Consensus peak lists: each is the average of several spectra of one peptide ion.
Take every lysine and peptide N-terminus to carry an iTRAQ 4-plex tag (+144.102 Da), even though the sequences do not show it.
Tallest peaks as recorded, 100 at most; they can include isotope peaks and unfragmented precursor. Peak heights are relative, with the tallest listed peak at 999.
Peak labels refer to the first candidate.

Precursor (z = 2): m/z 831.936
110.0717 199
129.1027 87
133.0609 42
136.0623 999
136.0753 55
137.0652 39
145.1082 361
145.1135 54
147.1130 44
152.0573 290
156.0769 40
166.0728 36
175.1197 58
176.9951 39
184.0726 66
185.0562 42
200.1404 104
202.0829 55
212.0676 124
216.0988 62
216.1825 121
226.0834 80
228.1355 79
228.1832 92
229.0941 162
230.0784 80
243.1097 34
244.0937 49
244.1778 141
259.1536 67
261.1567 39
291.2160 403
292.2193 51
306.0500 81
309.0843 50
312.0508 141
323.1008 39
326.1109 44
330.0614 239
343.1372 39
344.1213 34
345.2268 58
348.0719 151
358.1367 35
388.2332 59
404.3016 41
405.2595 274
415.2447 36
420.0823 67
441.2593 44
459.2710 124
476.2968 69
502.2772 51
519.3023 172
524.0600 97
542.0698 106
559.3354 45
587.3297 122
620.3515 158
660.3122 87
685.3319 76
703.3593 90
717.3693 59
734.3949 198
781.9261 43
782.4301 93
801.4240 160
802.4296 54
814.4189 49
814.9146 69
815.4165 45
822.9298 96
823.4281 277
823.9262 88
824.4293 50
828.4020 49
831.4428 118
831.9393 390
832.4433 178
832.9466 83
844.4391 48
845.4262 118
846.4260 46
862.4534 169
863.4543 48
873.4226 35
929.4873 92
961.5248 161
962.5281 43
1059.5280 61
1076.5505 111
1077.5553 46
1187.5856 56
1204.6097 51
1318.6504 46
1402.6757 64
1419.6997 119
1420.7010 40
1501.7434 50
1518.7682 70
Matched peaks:
ion	m/z
tag ion	145.1082
a1	216.1825
b1	244.1778
y1	291.2160
y1 M+1	292.2193
b2	345.2268
int(NQD)	358.1367
y2-NH3	388.2332
y2	405.2595
b3-H2O	441.2593
b3	459.2710
y3-NH3	502.2772
y3	519.3023
a4	559.3354
b4	587.3297
y4	620.3515
b5-NH3	685.3319
y5-NH3	717.3693
y5	734.3949
b6	801.4240
b6 M+1	802.4296
prec-H2O²⁺	822.9298
prec-NH3²⁺	823.4281
prec-NH3²⁺ M+1	823.9262
prec-NH3²⁺ M+2	824.4293
prec²⁺	831.9393
prec²⁺ M+1	832.4433
prec²⁺ M+2	832.9466
y6-H2O	844.4391
y6-NH3	845.4262
y6-NH3 M+1	846.4260
y6	862.4534
y6 M+1	863.4543
b7	929.4873
y7	961.5248
y7 M+1	962.5281
y8-NH3	1059.5280
y8	1076.5505
y8 M+1	1077.5553
y9-NH3	1187.5856
y9	1204.6097
y10	1318.6504
y11-NH3	1402.6757
y11	1419.6997
y11 M+1	1420.7010
Best match: VTNQDVQNTNNK
Assignment confidence: very high, 99%
Formula: C62[13C]6H115N21[15N]2O25 | Calculated mass: 1661.8576 Da | Bond coverage: 11 of 11 | Stretches of unproven order: none

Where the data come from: Sample source (organism): Plasmodium falciparum. Fragment ions were generated by HCD.